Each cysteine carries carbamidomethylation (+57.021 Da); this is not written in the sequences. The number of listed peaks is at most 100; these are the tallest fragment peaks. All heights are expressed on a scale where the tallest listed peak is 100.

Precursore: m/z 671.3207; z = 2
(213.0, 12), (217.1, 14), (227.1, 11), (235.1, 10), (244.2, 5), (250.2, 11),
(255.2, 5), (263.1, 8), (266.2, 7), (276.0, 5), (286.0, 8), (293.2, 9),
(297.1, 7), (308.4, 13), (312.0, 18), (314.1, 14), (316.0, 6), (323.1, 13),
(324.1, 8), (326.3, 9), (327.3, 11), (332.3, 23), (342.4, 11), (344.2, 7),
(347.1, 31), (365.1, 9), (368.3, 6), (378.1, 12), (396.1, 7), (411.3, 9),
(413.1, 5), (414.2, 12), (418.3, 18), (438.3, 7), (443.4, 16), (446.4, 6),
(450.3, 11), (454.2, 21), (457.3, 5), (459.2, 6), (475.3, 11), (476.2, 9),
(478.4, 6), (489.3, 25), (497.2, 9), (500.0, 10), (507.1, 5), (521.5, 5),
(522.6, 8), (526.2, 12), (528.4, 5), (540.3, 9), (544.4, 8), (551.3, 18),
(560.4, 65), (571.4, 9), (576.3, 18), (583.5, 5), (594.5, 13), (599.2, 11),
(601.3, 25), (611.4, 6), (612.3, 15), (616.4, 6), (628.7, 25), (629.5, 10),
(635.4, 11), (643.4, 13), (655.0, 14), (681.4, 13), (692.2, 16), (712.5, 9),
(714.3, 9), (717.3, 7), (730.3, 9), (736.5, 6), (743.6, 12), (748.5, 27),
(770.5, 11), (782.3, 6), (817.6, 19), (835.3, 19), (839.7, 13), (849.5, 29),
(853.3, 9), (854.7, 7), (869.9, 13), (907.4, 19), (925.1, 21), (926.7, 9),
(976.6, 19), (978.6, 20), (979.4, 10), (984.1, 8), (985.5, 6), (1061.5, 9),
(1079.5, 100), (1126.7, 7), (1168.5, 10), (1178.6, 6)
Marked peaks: y3 (347.1), y4 (418.3), y5 (489.3), y6 (560.4), y8 (748.5), y9 (849.5), y10 (978.6), y11 (1079.5), y11++ (540.3), y12 (1178.6), b2 (263.1), b6 (681.4), b7 (782.3), y7-H2O (643.4), y11-H2O (1061.5), b4-H2O (475.3), b5-H2O (576.3)
Top hit: YVTETSTAAAGDR 0.99
Mods: none
Elemental formula: C55H88N16O23
Error: +4.5 ppm
Share of listed intensity explained: 32%
Backbone bonds with an ion: 10 of 12
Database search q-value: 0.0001
Residues whose order the peaks leave open: G11-R13

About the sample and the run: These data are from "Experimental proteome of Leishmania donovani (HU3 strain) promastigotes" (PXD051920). The biological material was derived from Leishmania donovani. Digestion enzyme: trypsin. These spectra were measured on LTQ Orbitrap Velos. MS2 resolution: low (0.5 m/z tolerance).